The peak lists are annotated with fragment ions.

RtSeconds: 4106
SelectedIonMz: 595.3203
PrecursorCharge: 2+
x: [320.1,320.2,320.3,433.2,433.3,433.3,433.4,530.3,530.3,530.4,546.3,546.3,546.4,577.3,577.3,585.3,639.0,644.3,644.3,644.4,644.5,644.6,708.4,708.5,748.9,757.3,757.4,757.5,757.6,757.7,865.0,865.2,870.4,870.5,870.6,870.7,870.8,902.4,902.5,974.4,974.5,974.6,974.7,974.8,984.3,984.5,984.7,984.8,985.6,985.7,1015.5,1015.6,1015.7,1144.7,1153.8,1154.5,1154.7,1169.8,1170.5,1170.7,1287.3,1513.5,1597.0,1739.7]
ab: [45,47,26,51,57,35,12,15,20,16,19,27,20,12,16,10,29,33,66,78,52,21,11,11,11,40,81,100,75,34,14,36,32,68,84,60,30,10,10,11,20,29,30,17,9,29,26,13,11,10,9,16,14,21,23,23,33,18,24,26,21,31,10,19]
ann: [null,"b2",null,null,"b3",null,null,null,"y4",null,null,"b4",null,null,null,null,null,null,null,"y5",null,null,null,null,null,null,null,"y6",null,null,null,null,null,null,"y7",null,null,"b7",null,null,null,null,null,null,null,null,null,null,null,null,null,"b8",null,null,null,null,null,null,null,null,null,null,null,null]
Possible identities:
1. (cam)-FDIINNQLR | moderate, 80%
2. another sequence or form | very low, 20%
Observed mass: 1188.626 Da

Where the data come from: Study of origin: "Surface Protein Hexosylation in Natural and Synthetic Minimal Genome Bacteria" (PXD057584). Organisms in this study: Mycoplasmoides genitalium G37 and Mycoplasma mycoides subsp. capri str. GM12. Recorded for this sample: strain: JCVI-Syn3A; material: membrane-enriched cell fraction; genotype: synthetic minimal genome; medium: SP4 medium with 3 mg/mL maltose; time: stationary phase; extract: trypsin/Lys-C digest, C18 cleanup. The proteins underwent trypsin digestion. Data acquired on LTQ Orbitrap Velos Pro. The fragment scans are low resolution (about ±0.5 m/z).